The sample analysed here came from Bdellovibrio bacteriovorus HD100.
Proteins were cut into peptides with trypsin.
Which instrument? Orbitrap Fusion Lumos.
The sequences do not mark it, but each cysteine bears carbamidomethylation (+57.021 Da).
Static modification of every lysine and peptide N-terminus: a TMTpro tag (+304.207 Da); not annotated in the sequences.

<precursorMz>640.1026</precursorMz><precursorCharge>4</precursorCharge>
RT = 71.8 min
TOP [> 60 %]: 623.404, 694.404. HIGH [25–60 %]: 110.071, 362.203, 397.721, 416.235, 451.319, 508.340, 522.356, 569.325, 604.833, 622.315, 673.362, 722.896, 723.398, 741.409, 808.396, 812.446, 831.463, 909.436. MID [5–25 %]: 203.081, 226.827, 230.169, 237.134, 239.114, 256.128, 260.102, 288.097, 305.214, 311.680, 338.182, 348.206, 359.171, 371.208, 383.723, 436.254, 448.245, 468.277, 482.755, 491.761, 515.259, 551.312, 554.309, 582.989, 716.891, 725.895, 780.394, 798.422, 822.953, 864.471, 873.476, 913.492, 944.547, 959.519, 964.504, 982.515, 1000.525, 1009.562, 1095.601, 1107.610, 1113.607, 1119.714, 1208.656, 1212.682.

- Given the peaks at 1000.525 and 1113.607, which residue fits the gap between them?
  The separation is 113.082, consistent with leucine or isoleucine (L/I) at residue mass 113.084.

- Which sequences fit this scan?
  1. YTATATSLVHTYLHGEGK, secure, 99%

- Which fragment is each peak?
  451.319: y1 | 508.340: y2 | 694.404: y4 | 831.463: y5 | 416.235: y5²⁺ | 944.547: y6 | 1107.610: y7 | 554.309: y7²⁺ | 1208.656: y8 | 604.833: y8²⁺ | 673.362: y9²⁺ | 722.896: y10²⁺ | 822.953: y12²⁺ | 873.476: y13²⁺ | 959.519: y15²⁺ | 468.277: b1 | 569.325: b2 | 741.409: b4 | 812.446: b5 | 913.492: b6 | 1000.525: b7 | 1113.607: b8 | 1212.682: b9 | 725.895: b11²⁺ | 864.471: y13-H2O²⁺ | 551.312: b2-H2O | 723.398: b4-H2O | 982.515: b7-H2O | 1095.601: b8-H2O | 716.891: b11-H2O²⁺ | 798.422: b12-H2O²⁺ | 237.134: internal VH | 239.114: internal HT | 338.182: internal VHT | 515.259: internal HTYL | 110.071: Imm-H | 305.214: intact tag